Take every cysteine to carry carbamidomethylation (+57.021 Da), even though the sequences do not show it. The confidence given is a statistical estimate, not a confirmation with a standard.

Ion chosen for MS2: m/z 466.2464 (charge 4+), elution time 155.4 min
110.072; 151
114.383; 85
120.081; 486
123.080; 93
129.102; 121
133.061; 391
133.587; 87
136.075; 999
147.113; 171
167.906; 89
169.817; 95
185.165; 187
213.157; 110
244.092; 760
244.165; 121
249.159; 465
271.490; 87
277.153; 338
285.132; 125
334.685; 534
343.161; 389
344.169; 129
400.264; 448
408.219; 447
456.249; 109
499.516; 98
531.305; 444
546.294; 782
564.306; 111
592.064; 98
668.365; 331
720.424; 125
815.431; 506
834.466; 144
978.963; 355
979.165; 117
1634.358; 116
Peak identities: imm(H) 110.072, imm(F) 120.081, y1-H2O 129.102, imm(Y) 136.075, y1 147.113, internal VL-CO 185.165, internal VL 213.157, b2 244.092, internal YL-CO 249.159, internal YL 277.153, internal FH 285.132, y5 2+ 334.685, b3 343.161, y3 400.264, y6 2+ 408.219, b4 456.249, y4 531.305, y8 2+ 546.294, y5 668.365, y6 815.431
Best candidate: DQVLDTVYLFHMPRK [almost certain]
Calculated mass: 1860.9556 Da; Error: +0.5 ppm; Intensity explained: 77%; Backbone bonds with an ion: 9 of 14; Species: Homo sapiens; Measured neutral mass: 1860.956 Da; Residues the ladder does not order: D1-Q2, D5-V7, Y8-L9, P13-R14

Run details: Source species: Homo sapiens. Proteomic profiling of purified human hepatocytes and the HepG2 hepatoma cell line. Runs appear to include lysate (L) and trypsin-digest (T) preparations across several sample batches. Recorded for this sample: method: Q Exactive, LC-MS/MS. enzyme=trypsin. Frag. method: HCD.